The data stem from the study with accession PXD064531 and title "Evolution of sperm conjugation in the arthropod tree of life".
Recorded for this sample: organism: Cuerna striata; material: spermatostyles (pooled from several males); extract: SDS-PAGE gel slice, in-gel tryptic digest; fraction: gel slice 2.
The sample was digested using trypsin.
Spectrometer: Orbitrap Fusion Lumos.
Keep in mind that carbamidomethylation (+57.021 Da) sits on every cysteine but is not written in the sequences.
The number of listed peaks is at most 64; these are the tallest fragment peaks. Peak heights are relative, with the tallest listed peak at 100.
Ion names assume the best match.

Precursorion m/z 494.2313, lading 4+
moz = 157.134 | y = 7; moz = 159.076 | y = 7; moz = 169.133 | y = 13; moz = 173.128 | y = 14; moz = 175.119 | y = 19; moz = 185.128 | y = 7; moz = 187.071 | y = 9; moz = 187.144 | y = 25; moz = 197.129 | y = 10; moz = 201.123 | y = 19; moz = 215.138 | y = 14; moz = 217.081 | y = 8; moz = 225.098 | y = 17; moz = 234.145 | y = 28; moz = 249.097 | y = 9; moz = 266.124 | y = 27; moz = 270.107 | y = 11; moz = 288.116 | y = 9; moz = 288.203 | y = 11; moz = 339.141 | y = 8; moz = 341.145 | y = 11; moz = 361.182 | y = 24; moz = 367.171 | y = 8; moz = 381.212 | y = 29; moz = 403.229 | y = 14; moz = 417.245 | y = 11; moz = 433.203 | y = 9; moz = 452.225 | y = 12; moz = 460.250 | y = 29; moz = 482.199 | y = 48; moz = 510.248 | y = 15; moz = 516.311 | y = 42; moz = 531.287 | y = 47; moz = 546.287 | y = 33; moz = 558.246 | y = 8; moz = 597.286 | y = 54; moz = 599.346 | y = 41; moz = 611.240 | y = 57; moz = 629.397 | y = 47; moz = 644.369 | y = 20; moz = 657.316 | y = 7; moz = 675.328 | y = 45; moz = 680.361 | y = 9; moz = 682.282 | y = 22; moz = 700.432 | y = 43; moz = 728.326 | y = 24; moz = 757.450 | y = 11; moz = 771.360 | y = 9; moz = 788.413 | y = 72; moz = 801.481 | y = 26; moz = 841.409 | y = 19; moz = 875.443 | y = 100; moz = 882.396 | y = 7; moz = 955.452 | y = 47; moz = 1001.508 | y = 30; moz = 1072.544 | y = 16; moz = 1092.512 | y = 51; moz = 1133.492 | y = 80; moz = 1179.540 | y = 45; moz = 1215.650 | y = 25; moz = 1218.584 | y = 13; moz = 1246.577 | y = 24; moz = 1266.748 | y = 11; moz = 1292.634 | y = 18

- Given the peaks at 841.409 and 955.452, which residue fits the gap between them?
  The match is asparagine (N): gap 114.043, residue mass 114.043.

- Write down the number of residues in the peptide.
  17 amino acid residues.

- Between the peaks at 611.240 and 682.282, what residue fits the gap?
  Measured gap 71.042 versus residue mass 71.037: a match to alanine (A).

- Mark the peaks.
  - 234.145: y2
- 249.097: b2-NH3
- 266.124: b2
- 339.141: internal-SHN
- 367.171: b3
- 381.212: y3
- 452.225: internal-LSHN
- 482.199: b4
- 558.246: b10-H2O++
- 597.286: y5
- 611.240: b5
- 682.282: b6
- 728.326: y6
- 841.409: y7
- 882.396: b8
- 955.452: y8
- 1092.512: y9
- 1133.492: b10
- 1179.540: y10
- 1218.584: a11
- 1246.577: b11
- 1292.634: y11

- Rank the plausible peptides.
  HQTDEALSHNLMSEFSK (99%)
Further peaks fit a co-eluting peptide: TIAGVHTHTTPVLLAVGER (4+), giving y1 175.119, b2 215.138, y3 361.182, y4 460.250, y5 531.287, y6 644.369, y7 757.450, b12 1215.650